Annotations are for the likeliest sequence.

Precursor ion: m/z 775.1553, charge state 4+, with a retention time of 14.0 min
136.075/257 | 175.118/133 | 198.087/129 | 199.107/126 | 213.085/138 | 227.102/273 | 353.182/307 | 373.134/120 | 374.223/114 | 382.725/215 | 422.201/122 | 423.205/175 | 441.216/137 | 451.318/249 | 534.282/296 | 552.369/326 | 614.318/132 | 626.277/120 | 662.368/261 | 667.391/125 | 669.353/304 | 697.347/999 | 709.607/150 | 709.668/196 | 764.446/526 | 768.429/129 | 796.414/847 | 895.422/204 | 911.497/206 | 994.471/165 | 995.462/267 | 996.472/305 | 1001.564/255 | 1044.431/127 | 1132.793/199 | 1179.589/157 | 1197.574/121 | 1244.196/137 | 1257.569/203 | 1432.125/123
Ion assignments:
| m/z | ion |
|---|---|
| 136.08 | imm(Y) |
| 199.11 | internal PE-CO |
| 213.09 | internal DP |
| 227.10 | internal PE |
| 373.13 | internal DQE |
| 382.73 | y4++ |
| 451.32 | y1 |
| 534.28 | b2 |
| 552.37 | y2 |
| 667.39 | y3 |
| 669.35 | a3 |
| 697.35 | b3 |
| 764.45 | y4 |
| 796.41 | b4 |
Best match: [TMTpro]-DNYVPEVSALDQEIIEVDPDTK[TMTpro] (confidence 90%)
PTMs: a TMTpro tag on the N-terminus and a TMTpro tag on K22
Error: -2.5 ppm
Intensity explained: 51%
Backbone bonds with an ion: 7 of 21
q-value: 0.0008
Protein match: Small ribosomal subunit protein eS17 (RPS17, P08708)
Species: Homo sapiens
Precursor neutral mass: 3096.592 Da
Residues whose order the peaks leave open: D1-N2, P5-D18

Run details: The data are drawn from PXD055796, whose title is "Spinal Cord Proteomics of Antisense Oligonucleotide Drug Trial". The sample under study is from Homo sapiens. Digestion of the proteins employed trypsin. MS instrument: Orbitrap Astral | fragmentation: HCD.